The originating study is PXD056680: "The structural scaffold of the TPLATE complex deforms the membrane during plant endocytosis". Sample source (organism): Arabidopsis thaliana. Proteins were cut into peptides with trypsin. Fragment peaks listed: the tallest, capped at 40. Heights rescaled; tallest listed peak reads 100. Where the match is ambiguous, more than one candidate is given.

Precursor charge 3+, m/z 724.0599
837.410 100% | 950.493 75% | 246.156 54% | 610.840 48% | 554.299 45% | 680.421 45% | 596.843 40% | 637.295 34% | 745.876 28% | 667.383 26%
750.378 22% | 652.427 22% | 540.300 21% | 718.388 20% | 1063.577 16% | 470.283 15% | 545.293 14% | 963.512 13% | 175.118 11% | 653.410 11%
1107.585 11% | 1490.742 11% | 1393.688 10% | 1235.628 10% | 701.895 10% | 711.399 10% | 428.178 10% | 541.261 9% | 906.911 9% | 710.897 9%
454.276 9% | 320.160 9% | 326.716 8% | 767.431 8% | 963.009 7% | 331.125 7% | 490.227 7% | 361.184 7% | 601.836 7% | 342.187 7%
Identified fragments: y1+ at 175.118, y2+ at 246.156, y3+ at 361.184, y4+ at 490.227, y5+ at 637.295, y6+ at 750.378, y7+ at 837.410, y8+ at 950.493, y9+ at 1063.577, y10+ at 1235.628, y12+ at 1393.688, y13+ at 1490.742, y13++ at 745.876, b3+ at 342.187, b4+ at 470.283, b6+ at 680.421, b10+ at 1107.585, b10++ at 554.299, b11++ at 610.840, b12++ at 667.383, b13++ at 710.897, b17++ at 963.009, b10-H2O++ at 545.293, b11-H2O++ at 601.836, b13-H2O++ at 701.895, a6+ at 652.427, parent-NH3+++ at 718.388, int GTD(+57.02) at 331.125, int PGTD(+57.02) at 428.178, int PGTD(+57.02)I at 541.261, b13++ isotope at 711.399, b17++ isotope at 963.512
ID: RGQKPLPGTD(+57.02)IISLFEDAR
Probability: 0.90
Formula: C95H156N28O30; Calculated monoisotopic mass: 2169.1542 Da; Error: +1.7 ppm; Bonds covered: 14 of 18; Order not fixed by the main ion series: R1-Q3, P5-L6, G8-T9